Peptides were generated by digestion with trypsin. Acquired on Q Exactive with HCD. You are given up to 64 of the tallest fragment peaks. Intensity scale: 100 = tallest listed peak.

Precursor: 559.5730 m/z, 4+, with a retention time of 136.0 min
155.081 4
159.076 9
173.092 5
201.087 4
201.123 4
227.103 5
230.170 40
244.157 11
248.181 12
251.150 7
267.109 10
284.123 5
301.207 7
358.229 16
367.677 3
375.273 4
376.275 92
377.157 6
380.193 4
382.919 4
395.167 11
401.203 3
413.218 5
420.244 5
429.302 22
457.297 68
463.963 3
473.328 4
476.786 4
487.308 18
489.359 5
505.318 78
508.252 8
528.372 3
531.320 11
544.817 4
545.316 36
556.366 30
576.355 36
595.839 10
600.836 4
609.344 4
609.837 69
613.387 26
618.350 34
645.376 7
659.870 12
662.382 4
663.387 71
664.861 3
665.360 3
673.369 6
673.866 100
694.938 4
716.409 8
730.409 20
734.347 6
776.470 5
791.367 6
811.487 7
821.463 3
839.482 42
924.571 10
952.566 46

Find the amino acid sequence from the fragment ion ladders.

The precursor m/z of 559.5730 at charge 4+ translates to a neutral mass of 2234.263 Da.

The y series is read from the C-terminus and starts from water plus a proton (19.018):
y1 376.275: +357.257 = K(+229.16)
y2 505.318: +129.043 = E
y3 576.355: +71.037 = A
y4 663.387: +87.032 = S
y5 776.470: +113.083 = L/I
How far from the last y ion to MH+? 1458.80 = an open gap

b fragments, read from the N-terminus, starting with one proton (1.007):
b1 301.207: +300.200 = A with the terminal +229.16
b2 358.229: +57.022 = G
b3 457.297: +99.068 = V
b4 556.366: +99.069 = V
b5 613.387: +57.021 = G
b7 839.482: +226.095 = tentatively E + P, order unknown
b8 952.566: +113.084 = L/I

Across the two ladders, b 952.566 to the complement of y 776.470: 507.24 = an open gap

Combined: [+229.1629]-AGVVG[226.095 Da]L[507.24 Da]LSAEK[+229.1629]. These steps give only the mass of each gap. L = Leu or Ile.

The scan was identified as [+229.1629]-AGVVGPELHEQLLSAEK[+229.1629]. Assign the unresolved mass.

- PE: calculated 226.095, observed 226.095
- HEQL: calculated 507.244, observed 507.24
Whole peptide: calculated 2234.268 Da, measured 2234.263.

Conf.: almost certain, 99%
What each peak is:
ion	m/z
internal GP	155.08
internal SA	159.08
internal AE-CO	173.09
internal AE	201.09
internal LS	201.12
internal PE	227.10
cleaved tag	230.17
y2-H2O++	244.16
internal LH	251.15
internal HE	267.11
internal GPE	284.12
b1	301.21
b2	358.23
y1	376.28
internal HEQ-H2O	377.16
internal ELH	380.19
internal HEQ	395.17
internal LSAE	401.20
a3	429.30
b3	457.30
y2-H2O	487.31
y2	505.32
internal LHEQ	508.25
a4	528.37
b9++	545.32
b4	556.37
y3	576.36
b10-H2O++	600.84
b10++	609.84
b5	613.39
y4-H2O	645.38
y4	663.39
b11-H2O++	664.86
b11-NH3++	665.36
b11++	673.87
b12++	730.41
internal PELHEQ	734.35
y5	776.47
a7	811.49
b7	839.48
a8	924.57
b8	952.57